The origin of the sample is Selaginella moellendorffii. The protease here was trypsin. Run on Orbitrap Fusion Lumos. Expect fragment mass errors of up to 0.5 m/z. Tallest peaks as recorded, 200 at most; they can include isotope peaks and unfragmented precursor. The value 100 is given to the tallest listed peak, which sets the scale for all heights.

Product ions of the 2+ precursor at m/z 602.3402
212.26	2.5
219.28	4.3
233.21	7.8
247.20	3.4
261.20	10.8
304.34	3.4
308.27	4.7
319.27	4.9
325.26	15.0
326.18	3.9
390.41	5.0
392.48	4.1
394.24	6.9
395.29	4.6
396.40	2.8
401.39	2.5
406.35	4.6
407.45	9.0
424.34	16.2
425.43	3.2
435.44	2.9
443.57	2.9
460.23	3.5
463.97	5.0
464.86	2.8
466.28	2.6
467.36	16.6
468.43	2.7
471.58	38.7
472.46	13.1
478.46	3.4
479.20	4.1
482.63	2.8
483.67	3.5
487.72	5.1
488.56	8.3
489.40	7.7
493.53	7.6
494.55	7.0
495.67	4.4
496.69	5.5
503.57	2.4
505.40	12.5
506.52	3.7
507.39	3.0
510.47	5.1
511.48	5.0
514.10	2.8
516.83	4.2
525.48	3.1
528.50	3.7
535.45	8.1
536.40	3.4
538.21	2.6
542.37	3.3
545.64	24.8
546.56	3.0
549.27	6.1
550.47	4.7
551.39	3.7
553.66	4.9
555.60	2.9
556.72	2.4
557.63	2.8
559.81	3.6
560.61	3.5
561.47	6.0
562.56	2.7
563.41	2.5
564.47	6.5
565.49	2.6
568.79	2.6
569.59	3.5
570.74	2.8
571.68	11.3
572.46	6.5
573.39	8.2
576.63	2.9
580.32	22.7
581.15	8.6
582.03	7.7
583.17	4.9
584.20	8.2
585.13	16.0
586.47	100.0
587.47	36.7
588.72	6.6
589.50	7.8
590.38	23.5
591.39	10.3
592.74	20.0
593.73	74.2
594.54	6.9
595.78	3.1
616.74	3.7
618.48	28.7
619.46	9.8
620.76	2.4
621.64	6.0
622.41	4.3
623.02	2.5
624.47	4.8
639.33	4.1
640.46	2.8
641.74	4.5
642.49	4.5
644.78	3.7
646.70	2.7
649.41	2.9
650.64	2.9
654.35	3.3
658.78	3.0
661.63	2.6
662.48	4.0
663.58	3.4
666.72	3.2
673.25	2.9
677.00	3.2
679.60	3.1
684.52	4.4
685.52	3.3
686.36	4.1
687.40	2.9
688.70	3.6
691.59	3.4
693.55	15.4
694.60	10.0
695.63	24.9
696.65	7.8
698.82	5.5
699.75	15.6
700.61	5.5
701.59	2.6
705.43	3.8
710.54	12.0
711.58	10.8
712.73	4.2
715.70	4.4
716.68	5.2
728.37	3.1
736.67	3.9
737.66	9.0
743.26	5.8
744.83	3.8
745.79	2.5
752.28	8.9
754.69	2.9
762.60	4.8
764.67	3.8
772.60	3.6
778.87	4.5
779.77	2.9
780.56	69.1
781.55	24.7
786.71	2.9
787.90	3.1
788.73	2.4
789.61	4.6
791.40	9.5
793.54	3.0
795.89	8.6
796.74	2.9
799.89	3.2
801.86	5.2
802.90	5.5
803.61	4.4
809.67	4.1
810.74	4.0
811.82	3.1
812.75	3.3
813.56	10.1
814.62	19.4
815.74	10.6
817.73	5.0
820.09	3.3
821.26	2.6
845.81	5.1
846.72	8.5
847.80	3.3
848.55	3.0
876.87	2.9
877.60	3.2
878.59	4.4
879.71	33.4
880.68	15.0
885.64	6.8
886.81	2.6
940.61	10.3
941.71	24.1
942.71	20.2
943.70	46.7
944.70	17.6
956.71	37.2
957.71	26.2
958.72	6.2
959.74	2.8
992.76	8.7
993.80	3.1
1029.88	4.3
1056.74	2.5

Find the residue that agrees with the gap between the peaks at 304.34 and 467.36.
Taking the difference yields 163.02, in agreement with tyrosine (Y), residue mass 163.06.

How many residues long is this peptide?
10 residues.

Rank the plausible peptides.
NPLVSLIYER, 99%

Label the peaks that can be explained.
precursor-H2O++ 593.73, y6+ 780.56, y7+ 879.71, y9++ 545.64, y6+ 13C 781.55, y4+ 580.32, y3+ 467.36, b4+ 424.34, y5+ 693.55, y7+ 13C 880.68, b3+ 325.26, b7+ 737.66, y8+ 992.76, y4+ 13C 581.15, b6+ 624.47, b3-NH3+ 308.27, b4-H2O+ 406.35, y2+ 304.34, b4+ 13C 425.43, y8+ 13C 993.80, y3+ 13C 468.43, b2+ 212.26

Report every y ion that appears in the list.
y2, y3, y4, y5, y6, y7, y8 and y9.